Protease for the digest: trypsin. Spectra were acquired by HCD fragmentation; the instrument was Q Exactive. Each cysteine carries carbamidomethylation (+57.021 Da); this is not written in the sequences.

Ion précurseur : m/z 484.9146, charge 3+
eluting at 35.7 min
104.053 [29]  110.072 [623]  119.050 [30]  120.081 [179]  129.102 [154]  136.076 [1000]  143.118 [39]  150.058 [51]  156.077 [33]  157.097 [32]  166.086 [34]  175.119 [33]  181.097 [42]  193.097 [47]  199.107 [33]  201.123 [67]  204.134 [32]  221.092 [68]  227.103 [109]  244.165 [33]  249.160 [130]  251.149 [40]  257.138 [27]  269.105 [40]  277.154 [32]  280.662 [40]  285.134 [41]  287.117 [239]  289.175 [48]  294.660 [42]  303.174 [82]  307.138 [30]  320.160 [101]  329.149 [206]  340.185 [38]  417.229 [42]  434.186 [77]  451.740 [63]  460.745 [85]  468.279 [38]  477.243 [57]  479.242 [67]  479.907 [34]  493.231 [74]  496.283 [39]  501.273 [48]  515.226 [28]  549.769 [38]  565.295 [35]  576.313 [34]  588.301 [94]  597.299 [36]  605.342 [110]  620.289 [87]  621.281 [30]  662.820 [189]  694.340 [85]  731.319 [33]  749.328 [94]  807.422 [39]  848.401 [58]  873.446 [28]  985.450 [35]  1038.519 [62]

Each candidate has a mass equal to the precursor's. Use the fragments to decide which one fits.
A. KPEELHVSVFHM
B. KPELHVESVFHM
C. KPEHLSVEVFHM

Chosen: B (KPELHVESVFHM). The b and y ions that match come to 8 for A, 15 for B and 9 for C.

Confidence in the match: very strong
Fragment annotation: 104.05: imm. M | 110.07: imm. H | 120.08: imm. F | 150.06: y1 | 199.11: int. PE-CO | 227.10: int. PE | 251.15: int. LH | 257.14: int. FH-CO | 269.11: y2-H2O | 285.13: int. FH | 287.12: y2 | 294.66: b5-NH3++ | 303.17: b5++ | 340.19: int. PEL | 417.23: b7++ | 434.19: y3 | 451.74: b8-H2O++ | 460.75: b8++ | 468.28: b4 | 477.24: int. PELH | 479.24: precursor-NH3+++ | 493.23: y8++ | 501.27: b9-H2O++ | 549.77: y9++ | 576.31: int. PELHV | 605.34: b5 | 620.29: y5 | 662.82: y11++ | 731.32: y6-H2O | 749.33: y6 | 848.40: y7 | 985.45: y8